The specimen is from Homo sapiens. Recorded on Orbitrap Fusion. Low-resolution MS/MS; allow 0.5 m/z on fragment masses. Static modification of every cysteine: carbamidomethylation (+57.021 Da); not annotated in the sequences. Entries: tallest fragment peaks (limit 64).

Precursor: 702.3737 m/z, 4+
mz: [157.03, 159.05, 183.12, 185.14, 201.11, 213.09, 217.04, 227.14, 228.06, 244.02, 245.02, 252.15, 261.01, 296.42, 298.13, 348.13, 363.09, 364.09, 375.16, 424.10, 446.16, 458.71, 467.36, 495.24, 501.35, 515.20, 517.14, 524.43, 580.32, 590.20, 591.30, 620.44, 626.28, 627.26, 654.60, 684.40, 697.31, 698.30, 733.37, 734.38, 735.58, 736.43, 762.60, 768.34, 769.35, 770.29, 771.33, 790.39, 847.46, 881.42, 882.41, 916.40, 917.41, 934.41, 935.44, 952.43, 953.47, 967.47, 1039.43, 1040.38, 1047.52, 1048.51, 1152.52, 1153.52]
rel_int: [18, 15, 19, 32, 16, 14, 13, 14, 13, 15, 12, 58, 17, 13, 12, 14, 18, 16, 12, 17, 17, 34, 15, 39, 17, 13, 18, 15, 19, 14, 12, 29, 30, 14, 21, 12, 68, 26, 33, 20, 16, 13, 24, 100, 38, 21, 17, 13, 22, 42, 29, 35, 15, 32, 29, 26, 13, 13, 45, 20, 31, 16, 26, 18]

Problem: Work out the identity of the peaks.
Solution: {"252.15": "y2+ +PK(+8)", "495.24": "y4+ +NE", "626.28": "y5+ +M", "697.31": "y6+ +A", "768.34": "y7+ +A", "881.42": "y8+ +I", "952.43": "y9+ +A", "1039.43": "y10+ +S", "1152.52": "y11+ +L", "620.44": "b6+", "733.37": "b7+ +L", "790.39": "b8+ +G", "847.46": "b9+ +G", "934.41": "b10+ +S", "1047.52": "b11+ +L", "524.43": "b11++", "654.60": "b13++ +ME", "916.40": "b10-H2O+", "627.26": "y5+ iso1", "698.30": "y6+ iso1", "734.38": "b7+ iso1", "769.35": "y7+ iso1", "882.41": "y8+ iso1", "953.47": "y9+ iso1", "1040.38": "y10+ iso1", "1048.51": "b11+ iso1", "1153.52": "y11+ iso1"}

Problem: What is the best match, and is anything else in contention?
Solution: SGEK(+8)PLLGGSLMEYAILSAIAAMNEPK(+8), probability 0.99